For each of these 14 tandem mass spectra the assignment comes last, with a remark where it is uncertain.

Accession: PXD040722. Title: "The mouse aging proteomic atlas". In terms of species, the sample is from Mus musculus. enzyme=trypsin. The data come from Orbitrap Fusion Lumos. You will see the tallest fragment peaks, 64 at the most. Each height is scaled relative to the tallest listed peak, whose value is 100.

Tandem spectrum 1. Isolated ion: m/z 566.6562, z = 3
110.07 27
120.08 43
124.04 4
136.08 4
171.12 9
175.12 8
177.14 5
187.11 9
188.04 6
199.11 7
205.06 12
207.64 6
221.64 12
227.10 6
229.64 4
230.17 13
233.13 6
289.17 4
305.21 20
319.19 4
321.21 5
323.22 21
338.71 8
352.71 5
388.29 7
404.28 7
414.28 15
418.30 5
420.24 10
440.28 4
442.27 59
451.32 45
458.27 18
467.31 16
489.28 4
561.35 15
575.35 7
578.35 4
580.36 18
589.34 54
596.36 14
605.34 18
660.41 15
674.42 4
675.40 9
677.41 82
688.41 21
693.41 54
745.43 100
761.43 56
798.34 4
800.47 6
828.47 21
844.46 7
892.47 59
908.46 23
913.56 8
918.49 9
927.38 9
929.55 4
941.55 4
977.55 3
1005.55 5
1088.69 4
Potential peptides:
#1 [TMTpro]-HFVGM[Oxidation]LP[Oxidation]EK[TMTpro], moderate, 65%
Ion assignments: 110.07 (H immonium), 120.08 (F immonium), 205.06 (internal-GM[Oxidation]), 221.64 (b1^2), 305.21 (intact tag), 414.28 (a1), 442.27 (b1), 451.32 (y1), 561.35 (a2), 580.36 (y2), 589.34 (b2), 660.41 (a3), 675.40 (y3-H2O), 688.41 (b3), 693.41 (y3), 745.43 (b4), 828.47 (b5-CH4SO), 892.47 (b5), 941.55 (b6-CH4SO), 977.55 (a6), 1005.55 (b6)

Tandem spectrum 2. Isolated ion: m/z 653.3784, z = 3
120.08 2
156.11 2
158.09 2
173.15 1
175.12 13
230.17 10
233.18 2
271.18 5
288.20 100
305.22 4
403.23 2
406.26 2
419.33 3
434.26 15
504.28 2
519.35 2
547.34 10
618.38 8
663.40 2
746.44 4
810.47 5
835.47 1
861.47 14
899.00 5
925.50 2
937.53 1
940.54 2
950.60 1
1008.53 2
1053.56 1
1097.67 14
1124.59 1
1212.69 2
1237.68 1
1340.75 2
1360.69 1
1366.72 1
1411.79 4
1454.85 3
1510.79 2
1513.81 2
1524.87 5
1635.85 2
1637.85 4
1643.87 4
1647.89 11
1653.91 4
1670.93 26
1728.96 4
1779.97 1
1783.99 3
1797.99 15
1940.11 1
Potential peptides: unidentified

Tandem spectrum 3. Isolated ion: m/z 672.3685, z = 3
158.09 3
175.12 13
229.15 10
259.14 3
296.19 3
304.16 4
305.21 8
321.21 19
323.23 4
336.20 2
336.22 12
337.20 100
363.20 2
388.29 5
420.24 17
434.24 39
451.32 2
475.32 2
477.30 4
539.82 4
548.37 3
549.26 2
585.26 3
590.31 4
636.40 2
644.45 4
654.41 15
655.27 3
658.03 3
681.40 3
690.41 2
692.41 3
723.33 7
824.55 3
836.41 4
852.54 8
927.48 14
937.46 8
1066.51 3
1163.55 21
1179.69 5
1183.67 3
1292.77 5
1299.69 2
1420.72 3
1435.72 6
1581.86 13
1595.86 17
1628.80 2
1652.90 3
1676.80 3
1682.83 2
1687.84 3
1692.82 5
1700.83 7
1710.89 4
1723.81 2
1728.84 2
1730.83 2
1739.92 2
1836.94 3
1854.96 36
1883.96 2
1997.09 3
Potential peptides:
#1 [TMTpro]-DK[TMTpro]PETLSSDASTR, very high, 99%
Ion assignments: 158.09 (y1-NH3), 175.12 (y1), 259.14 (y2-NH3), 305.21 (intact tag), 363.20 (y3), 420.24 (b1), 434.24 (y4), 539.82 (b4^2), 549.26 (y5), 681.40 (b7-H2O^2), 690.41 (b7^2), 723.33 (y7), 824.55 (a2), 836.41 (y8), 852.54 (b2), 937.46 (y9), 1066.51 (y10), 1163.55 (y11), 1179.69 (b5), 1292.77 (b6), 1581.86 (b9), 1595.86 (y12), 1652.90 (b10), 1739.92 (b11)

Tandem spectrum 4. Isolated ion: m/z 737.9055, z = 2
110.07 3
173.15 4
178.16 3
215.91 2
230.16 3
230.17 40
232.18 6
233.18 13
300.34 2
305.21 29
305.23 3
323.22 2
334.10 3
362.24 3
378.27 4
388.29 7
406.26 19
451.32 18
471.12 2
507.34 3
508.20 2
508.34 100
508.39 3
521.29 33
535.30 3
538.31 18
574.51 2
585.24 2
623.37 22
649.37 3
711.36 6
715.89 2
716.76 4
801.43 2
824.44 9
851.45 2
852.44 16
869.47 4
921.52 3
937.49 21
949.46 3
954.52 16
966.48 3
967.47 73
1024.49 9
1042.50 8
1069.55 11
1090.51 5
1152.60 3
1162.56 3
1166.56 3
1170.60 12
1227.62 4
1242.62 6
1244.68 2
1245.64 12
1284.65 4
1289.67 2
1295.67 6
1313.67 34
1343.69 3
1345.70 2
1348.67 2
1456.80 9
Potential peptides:
#1 [TMTpro]-TDW[Dioxidation]LDGK[TMTpro], high, 90%
Ion assignments: 305.21 (intact tag), 334.10 (internal-DW[Dioxidation]), 378.27 (a1), 406.26 (b1), 451.32 (y1), 508.34 (y2), 521.29 (b2), 623.37 (y3), 711.36 (a3), 824.44 (a4), 852.44 (b4), 937.49 (y5-NH3), 949.46 (b5-H2O), 954.52 (y5), 967.47 (b5), 1024.49 (b6), 1069.55 (y6)

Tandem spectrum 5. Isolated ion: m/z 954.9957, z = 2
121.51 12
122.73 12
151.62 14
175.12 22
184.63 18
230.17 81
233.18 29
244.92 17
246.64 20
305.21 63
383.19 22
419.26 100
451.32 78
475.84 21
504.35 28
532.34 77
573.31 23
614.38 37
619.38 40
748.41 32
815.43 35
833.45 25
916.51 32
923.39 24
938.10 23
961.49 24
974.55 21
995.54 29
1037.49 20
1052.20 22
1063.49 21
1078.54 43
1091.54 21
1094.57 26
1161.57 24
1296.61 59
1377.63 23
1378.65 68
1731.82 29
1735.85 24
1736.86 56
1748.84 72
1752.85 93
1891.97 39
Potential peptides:
#1 [TMTpro]-NISEAEEW[Dioxidation]YK[TMTpro], high, 90%
Ion assignments: 305.21 (intact tag), 419.26 (b1), 451.32 (y1), 504.35 (a2), 532.34 (b2), 614.38 (y2), 619.38 (b3), 748.41 (b4), 815.43 (y3-NH3), 961.49 (y4), 1161.57 (y6), 1377.63 (y8)

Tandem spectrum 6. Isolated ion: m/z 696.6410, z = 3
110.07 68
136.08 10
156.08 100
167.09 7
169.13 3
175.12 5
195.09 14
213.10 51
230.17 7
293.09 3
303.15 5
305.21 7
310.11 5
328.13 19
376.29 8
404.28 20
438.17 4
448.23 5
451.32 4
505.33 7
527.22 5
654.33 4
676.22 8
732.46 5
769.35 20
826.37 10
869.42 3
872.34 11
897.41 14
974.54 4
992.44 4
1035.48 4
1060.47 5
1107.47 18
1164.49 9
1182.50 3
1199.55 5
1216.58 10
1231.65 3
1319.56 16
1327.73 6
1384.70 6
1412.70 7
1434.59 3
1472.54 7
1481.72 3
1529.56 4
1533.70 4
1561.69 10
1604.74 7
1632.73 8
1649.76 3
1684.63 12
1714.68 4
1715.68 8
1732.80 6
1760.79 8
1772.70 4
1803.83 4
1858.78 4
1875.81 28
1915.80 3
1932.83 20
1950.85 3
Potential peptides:
#1 [+304.2071]-VTC[+45.9877]DGAYRPVC[+45.9877]AQDGH, high, 90%
Ion assignments: 110.07 (H immonium), 136.08 (Y immonium), 156.08 (y1), 195.09 (y2-H2O), 213.10 (y2), 305.21 (intact tag), 310.11 (y3-H2O), 328.13 (y3), 376.29 (a1), 404.28 (b1), 438.17 (y4-H2O), 448.23 (internal-GAYR), 505.33 (b2), 527.22 (y5), 654.33 (b3), 676.22 (y6), 769.35 (b4), 826.37 (b5), 869.42 (a6), 872.34 (y8), 897.41 (b6), 1060.47 (b7), 1199.55 (b8-NH3), 1216.58 (b8), 1319.56 (y12), 1384.70 (a10), 1412.70 (b10), 1434.59 (y13), 1533.70 (a11), 1561.69 (b11), 1604.74 (a12), 1632.73 (b12), 1684.63 (y15), 1732.80 (a13), 1760.79 (b13), 1858.78 (b14-NH3), 1875.81 (b14), 1915.80 (b15-NH3), 1932.83 (b15)

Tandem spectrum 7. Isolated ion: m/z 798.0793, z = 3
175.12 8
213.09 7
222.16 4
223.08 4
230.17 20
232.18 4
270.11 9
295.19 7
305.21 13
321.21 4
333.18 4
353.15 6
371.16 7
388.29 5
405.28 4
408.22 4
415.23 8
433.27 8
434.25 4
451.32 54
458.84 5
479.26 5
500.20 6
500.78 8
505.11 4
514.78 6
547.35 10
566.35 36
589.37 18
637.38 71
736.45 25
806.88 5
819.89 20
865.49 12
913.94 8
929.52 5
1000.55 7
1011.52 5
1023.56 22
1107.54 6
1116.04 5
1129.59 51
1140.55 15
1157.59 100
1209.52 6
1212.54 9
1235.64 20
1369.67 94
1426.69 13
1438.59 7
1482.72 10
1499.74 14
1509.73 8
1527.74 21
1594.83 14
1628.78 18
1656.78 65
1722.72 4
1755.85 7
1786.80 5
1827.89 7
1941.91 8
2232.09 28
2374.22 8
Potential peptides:
#1 [TMTpro]-QRE[Dehydrated]EQAEPDGTEVADK[TMTpro], low, 45%
#2 [TMTpro]-QREE[Dehydrated]QAEPDGTEVADK[TMTpro], low, 45%
Positional isomers that this scan does not fully resolve.
Ion assignments under the best match: 213.09 (internal-PD), 270.11 (internal-PDG), 295.19 (b2^2), 305.21 (intact tag), 371.16 (internal-PDGT), 405.28 (a1), 415.23 (b4^2), 433.27 (b1), 451.32 (y1), 479.26 (b5^2), 500.20 (internal-PDGTE), 514.78 (b6^2), 566.35 (y2), 589.37 (b2), 637.38 (y3), 736.45 (y4), 819.89 (b12-H2O^2), 865.49 (y5), 913.94 (b14^2), 1011.52 (b6-NH3), 1023.56 (y7), 1129.59 (a7), 1140.55 (b7-NH3), 1157.59 (b7), 1235.64 (y9), 1369.67 (b9), 1426.69 (b10), 1499.74 (a11), 1509.73 (b11-H2O), 1527.74 (b11), 1628.78 (a12), 1656.78 (b12), 1755.85 (b13), 1941.91 (b15)

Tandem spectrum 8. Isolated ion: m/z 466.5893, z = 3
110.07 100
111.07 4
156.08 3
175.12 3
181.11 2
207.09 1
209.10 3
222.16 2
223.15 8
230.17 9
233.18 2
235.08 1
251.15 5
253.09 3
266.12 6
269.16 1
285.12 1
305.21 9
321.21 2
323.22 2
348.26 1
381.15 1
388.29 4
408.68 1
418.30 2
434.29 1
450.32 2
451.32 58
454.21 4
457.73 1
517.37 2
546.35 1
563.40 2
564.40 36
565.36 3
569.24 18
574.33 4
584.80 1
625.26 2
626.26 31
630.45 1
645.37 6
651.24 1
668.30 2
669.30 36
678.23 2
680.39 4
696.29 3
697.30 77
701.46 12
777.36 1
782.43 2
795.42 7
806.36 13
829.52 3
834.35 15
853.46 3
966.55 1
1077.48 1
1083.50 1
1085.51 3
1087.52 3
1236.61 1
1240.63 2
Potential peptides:
#1 [+304.2071]-C[+45.9877]DGAHIK[+304.2071], high, 90%
Ion assignments: 110.07 (H immonium), 111.07 (H immonium+i), 181.11 (internal-AH-CO), 209.10 (internal-AH), 223.15 (internal-HI-CO), 251.15 (internal-HI), 266.12 (internal-GAH), 305.21 (intact tag), 381.15 (internal-DGAH), 408.68 (b5-H2O^2), 434.29 (y1-NH3), 451.32 (y1), 454.21 (b1), 564.40 (y2), 569.24 (b2), 626.26 (b3), 669.30 (a4), 697.30 (b4), 701.46 (y3), 806.36 (a5), 829.52 (y5), 834.35 (b5)

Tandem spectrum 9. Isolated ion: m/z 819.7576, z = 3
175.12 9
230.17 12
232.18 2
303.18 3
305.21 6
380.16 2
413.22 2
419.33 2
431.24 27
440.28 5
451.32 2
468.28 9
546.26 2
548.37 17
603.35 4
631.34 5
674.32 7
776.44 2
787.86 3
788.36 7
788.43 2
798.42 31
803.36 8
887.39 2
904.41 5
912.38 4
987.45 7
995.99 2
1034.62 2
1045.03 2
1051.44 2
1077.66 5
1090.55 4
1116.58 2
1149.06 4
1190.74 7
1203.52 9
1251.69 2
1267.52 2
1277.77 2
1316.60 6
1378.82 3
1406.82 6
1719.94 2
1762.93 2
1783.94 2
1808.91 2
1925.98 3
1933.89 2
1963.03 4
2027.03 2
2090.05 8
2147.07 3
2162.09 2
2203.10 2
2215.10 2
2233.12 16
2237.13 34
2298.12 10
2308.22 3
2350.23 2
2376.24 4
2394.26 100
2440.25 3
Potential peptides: unknown

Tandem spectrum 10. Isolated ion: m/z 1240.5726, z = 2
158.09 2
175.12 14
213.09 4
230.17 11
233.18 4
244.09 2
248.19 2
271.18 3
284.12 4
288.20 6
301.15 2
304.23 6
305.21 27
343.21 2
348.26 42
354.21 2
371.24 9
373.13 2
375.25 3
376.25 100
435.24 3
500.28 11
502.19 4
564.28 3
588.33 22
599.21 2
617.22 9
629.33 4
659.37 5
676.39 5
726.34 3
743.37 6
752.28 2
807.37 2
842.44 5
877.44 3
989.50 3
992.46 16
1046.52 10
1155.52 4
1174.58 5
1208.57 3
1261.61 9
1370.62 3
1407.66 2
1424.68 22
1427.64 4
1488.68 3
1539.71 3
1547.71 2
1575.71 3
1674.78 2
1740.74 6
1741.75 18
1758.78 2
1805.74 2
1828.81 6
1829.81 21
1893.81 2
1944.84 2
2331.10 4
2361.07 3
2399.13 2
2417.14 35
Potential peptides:
#1 [TMTpro]-APDAW[Dioxidation]DYSQGFVNEEM[Oxidation]IR, high, 90%
Ion assignments: 158.09 (y1-NH3), 175.12 (y1), 213.09 (internal-PD), 244.09 (internal-NE), 271.18 (y2-NH3), 284.12 (internal-PDA), 288.20 (y2), 305.21 (intact tag), 348.26 (a1), 371.24 (y3-CH4SO), 373.13 (internal-NEE), 376.25 (b1), 435.24 (y3), 500.28 (y4-CH4SO), 502.19 (internal-PDAW[Dioxidation]), 564.28 (y4), 588.33 (b3), 617.22 (internal-PDAW[Dioxidation]D), 629.33 (y5-CH4SO), 659.37 (b4), 743.37 (y6-CH4SO), 807.37 (y6), 842.44 (y7-CH4SO), 877.44 (b5), 989.50 (y8-CH4SO), 992.46 (b6), 1046.52 (y9-CH4SO), 1155.52 (b7), 1174.58 (y10-CH4SO), 1208.57 (precursor-CH4SO^2), 1261.61 (y11-CH4SO), 1370.62 (b9), 1424.68 (y12-CH4SO), 1427.64 (b10), 1488.68 (y12), 1539.71 (y13-CH4SO), 1828.81 (y15-CH4SO)

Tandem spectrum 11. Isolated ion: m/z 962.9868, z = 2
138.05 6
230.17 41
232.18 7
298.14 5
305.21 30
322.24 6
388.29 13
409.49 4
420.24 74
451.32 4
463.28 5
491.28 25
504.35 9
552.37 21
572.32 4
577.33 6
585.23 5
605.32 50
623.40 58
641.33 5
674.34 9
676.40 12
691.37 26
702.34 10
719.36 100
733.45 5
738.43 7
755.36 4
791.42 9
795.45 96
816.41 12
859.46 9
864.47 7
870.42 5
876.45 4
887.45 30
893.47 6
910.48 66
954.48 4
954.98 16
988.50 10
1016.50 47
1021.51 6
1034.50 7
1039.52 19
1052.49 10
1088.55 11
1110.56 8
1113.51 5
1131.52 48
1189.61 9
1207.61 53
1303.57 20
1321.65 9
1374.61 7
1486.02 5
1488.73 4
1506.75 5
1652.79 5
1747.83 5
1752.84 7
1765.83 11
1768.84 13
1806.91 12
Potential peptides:
#1 [TMTpro]-DANNPAENGDAK[TMTpro]T, high, 90%
Ion assignments: 298.14 (internal-PAE), 305.21 (intact tag), 420.24 (b1), 463.28 (a2), 491.28 (b2), 504.35 (internal-AK[TMTpro]), 552.37 (y2), 577.33 (a3), 605.32 (b3), 623.40 (y3), 676.40 (internal-GDAK[TMTpro]), 691.37 (a4), 702.34 (b4-NH3), 719.36 (b4), 738.43 (y4), 795.45 (y5), 816.41 (b5), 859.46 (a6), 870.42 (b6-NH3), 887.45 (b6), 954.48 (precursor-NH3^2), 988.50 (a7), 1016.50 (b7), 1021.51 (y7-NH3), 1113.51 (b8-NH3), 1189.61 (y9-NH3), 1488.73 (y12-NH3)

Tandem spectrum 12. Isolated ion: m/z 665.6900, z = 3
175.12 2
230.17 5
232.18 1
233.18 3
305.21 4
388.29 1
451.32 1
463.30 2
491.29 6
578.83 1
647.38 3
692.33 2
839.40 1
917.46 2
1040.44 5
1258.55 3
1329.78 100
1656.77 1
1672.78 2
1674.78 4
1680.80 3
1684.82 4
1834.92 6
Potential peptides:
#1 [TMTpro]-K[TMTpro]NSW[Dioxidation]FGTSGSQR, low, 40%
Ion assignments: 175.12 (y1), 305.21 (intact tag), 578.83 (b4^2), 692.33 (y7), 839.40 (y8), 1040.44 (y9-NH3), 1258.55 (y11)

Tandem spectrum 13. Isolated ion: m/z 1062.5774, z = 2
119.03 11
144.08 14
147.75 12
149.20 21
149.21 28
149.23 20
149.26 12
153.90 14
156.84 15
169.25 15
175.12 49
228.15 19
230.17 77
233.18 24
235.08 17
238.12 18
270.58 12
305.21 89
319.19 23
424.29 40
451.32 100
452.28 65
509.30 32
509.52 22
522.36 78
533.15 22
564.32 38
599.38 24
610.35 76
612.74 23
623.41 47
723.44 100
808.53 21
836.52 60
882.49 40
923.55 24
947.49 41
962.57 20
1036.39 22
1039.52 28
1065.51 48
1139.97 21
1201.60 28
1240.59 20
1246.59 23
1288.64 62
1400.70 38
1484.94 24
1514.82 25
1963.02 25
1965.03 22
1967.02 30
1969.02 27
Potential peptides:
#1 [TMTpro]-FGTLLSGSW[Dioxidation]DTTAK[TMTpro], high, 85%
Ion assignments: 305.21 (intact tag), 424.29 (a1), 451.32 (y1), 452.28 (b1), 509.30 (b2), 522.36 (y2), 610.35 (b3), 623.41 (y3), 723.44 (b4), 836.52 (b5), 923.55 (b6), 962.57 (b7-H2O), 1201.60 (y8), 1288.64 (y9), 1400.70 (b10)

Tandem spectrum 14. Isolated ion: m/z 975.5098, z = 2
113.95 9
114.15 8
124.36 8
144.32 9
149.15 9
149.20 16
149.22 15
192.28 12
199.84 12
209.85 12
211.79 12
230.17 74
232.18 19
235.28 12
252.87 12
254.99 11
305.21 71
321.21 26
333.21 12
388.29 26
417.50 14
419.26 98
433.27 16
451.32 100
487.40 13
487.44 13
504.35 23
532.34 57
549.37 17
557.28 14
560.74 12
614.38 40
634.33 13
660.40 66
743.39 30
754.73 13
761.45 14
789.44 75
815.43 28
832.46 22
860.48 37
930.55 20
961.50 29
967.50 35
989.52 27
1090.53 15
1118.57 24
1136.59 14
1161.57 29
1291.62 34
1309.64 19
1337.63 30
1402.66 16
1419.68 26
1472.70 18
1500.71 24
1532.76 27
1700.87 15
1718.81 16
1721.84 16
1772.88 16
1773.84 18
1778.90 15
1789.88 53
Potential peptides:
#1 [TMTpro]-NLQEAEEW[Dioxidation]YK[TMTpro], high, 90%
Ion assignments: 305.21 (intact tag), 419.26 (b1), 451.32 (y1), 504.35 (a2), 532.34 (b2), 614.38 (y2), 660.40 (b3), 761.45 (a4), 789.44 (b4), 815.43 (y3-NH3), 832.46 (y3), 860.48 (b5), 961.50 (y4), 989.52 (b6), 1090.53 (y5), 1118.57 (b7), 1161.57 (y6)